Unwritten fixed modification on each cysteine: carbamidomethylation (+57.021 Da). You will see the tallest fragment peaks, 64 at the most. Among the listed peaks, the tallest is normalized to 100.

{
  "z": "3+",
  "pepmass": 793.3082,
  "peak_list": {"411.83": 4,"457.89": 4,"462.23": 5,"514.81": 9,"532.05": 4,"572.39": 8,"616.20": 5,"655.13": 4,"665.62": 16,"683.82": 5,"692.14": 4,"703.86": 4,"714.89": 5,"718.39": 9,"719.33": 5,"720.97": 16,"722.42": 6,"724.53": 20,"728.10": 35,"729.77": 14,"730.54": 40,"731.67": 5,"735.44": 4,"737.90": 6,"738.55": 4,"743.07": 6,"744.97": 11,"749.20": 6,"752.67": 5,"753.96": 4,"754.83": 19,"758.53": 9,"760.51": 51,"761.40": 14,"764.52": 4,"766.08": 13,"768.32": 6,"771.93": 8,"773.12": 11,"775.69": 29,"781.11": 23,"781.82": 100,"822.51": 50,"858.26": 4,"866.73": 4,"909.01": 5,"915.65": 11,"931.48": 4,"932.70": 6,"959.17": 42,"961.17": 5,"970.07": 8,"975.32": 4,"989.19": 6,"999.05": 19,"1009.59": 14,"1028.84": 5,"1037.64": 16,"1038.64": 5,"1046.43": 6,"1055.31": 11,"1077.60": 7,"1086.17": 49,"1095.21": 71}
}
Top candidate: [Acetyl]-M[Oxidation]NGTSWADQWDNSGDS[Phospho]AKGGR
Confidence: 70%
Alternatives: [Acetyl]-M[Oxidation]NGTSWADQWDNS[Phospho]GDSAKGGR (prob. 30%)
Same sequence; the site is what is uncertain.
Peak assignments (first sequence): y20++ at 1095.21; precursor-H3PO4+++ at 760.51; y15++ at 822.51; y20-H2O++ at 1086.17; y17++ at 959.17; y20+++ at 730.54; y12++ at 665.62; y18++ at 1009.59; y13++ at 729.77; y16++ at 915.65; b6-NH3+ at 718.39; y10++ at 514.81; y11++ at 572.39; y14-H3PO4++ at 737.90; b6-NH3+ iso1 at 719.33; b4+ at 462.23; b6+ at 735.44

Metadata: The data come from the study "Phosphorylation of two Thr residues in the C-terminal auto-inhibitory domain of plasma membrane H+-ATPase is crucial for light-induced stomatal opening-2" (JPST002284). Taxon: Arabidopsis thaliana. Protease: trypsin. The instrument used was LTQ Orbitrap. Expect fragment mass errors of up to 0.5 m/z.